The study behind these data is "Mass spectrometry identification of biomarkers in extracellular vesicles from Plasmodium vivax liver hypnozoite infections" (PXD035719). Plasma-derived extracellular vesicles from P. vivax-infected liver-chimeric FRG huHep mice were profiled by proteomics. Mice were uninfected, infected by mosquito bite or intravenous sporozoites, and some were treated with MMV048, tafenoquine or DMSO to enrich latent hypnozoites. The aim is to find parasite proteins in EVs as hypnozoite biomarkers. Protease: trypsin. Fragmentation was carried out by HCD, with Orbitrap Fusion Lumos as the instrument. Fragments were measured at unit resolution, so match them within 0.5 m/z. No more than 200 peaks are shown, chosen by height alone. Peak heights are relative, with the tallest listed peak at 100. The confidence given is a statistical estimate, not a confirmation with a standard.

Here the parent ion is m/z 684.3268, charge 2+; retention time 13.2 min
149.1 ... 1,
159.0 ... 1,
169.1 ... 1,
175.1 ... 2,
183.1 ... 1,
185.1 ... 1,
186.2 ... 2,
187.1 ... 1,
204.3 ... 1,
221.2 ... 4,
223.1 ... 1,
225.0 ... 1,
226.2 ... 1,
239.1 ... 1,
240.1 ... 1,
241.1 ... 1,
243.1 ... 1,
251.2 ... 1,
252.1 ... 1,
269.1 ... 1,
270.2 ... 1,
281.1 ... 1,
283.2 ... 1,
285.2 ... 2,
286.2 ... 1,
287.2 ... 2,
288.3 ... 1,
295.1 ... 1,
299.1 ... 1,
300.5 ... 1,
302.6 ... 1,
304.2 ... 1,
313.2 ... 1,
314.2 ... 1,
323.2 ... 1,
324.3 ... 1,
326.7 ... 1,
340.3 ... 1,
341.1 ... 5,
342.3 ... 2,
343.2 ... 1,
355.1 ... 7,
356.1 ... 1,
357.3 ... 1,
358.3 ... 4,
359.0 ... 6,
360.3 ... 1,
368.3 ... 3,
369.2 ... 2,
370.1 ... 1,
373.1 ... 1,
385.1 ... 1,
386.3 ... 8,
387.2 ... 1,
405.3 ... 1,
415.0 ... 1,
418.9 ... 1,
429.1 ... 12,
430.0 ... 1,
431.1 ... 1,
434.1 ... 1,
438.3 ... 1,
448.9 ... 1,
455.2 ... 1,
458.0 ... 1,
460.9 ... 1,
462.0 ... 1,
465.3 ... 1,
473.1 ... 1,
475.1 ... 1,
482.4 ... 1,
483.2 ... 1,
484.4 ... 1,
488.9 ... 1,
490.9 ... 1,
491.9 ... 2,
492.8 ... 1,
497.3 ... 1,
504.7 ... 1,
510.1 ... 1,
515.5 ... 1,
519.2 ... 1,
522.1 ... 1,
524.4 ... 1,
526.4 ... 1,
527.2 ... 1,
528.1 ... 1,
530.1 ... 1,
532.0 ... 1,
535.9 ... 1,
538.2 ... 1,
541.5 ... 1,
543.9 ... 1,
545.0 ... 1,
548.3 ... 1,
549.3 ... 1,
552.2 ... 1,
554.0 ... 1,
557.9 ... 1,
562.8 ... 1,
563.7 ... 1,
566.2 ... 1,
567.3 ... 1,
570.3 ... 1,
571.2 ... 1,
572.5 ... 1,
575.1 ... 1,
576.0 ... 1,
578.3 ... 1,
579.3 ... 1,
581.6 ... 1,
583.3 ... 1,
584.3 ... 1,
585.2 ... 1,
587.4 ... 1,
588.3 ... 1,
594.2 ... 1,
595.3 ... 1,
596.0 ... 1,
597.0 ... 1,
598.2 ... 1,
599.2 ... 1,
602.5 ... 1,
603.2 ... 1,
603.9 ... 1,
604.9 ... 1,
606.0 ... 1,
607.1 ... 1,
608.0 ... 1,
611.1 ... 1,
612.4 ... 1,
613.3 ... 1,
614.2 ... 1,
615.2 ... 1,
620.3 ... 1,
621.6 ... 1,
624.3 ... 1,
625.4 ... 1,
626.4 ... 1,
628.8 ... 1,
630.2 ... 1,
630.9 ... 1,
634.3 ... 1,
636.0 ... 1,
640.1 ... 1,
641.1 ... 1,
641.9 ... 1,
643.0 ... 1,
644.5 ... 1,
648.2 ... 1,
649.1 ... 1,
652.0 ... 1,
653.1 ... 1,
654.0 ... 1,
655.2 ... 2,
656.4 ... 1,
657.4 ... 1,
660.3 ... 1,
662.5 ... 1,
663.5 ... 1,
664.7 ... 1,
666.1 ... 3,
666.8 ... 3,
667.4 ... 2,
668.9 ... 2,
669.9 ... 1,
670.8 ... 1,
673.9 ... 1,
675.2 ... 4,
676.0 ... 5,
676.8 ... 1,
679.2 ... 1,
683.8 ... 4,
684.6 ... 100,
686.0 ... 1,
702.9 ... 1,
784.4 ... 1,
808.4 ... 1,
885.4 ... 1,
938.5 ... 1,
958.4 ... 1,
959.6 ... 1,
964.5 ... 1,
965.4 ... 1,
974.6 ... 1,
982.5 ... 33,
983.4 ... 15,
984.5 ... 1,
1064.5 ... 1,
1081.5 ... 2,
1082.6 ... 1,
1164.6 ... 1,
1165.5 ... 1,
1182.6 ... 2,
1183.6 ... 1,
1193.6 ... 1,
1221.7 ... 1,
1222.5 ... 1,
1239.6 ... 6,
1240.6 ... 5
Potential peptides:
1. KGTVPTEM(+31.99)STER (85%)
Modified residues: dioxidation on M8
Chemical formula: C54H94N16O23S
Theoretical neutral mass: 1366.6398 Da
Backbone bonds with an ion: 7 of 11
Matched peaks: 175.1 -> y1; 186.2 -> b2; 287.2 -> b3; 358.3 -> a4; 368.3 -> b4-H2O; 386.3 -> b4; 387.2 -> b4 iso1; 465.3 -> b5-H2O; 567.3 -> b6-NH3; 675.2 -> prec-H2O(2+); 784.4 -> y6; 885.4 -> y7; 964.5 -> y8-H2O; 965.4 -> y8-H2O iso1; 982.5 -> y8; 983.4 -> y8 iso1; 1081.5 -> y9; 1082.6 -> y9 iso1; 1164.6 -> y10-H2O; 1165.5 -> y10-H2O iso1; 1182.6 -> y10; 1183.6 -> y10 iso1; 1239.6 -> y11; 1240.6 -> y11 iso1